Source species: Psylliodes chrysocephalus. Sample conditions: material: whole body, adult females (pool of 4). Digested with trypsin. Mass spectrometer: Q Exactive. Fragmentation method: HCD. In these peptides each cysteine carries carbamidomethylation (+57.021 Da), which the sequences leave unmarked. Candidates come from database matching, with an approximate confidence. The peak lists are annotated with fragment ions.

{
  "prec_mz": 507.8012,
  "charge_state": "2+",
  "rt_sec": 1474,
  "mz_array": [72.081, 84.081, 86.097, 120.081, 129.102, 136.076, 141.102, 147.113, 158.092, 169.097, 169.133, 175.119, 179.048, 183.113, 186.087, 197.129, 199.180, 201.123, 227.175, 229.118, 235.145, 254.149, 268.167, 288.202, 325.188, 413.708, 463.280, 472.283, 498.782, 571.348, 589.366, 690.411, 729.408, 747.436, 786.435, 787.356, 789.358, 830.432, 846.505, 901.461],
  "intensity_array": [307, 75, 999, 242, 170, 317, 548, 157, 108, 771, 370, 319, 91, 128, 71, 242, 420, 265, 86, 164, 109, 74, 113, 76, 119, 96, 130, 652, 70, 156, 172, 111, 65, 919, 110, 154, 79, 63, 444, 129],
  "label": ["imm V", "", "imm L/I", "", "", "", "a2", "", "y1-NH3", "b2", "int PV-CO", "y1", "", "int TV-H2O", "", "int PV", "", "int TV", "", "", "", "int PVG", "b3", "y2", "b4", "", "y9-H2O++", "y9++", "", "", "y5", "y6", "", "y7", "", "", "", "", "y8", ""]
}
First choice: APVGTTVTLR
Assignment confidence: firm, 99%
PTMs: none; Theoretical neutral mass: 1013.5869 Da; Share of listed intensity explained: 71%; Backbone bonds with an ion: 7 of 9; From protein: Basement membrane-specific heparan sulfate proteoglycan core protein (PSYICH_LOCUS13547, A0A9P0D2X8); Protein positions: 3255-3264; Residues whose order the peaks leave open: T6-T8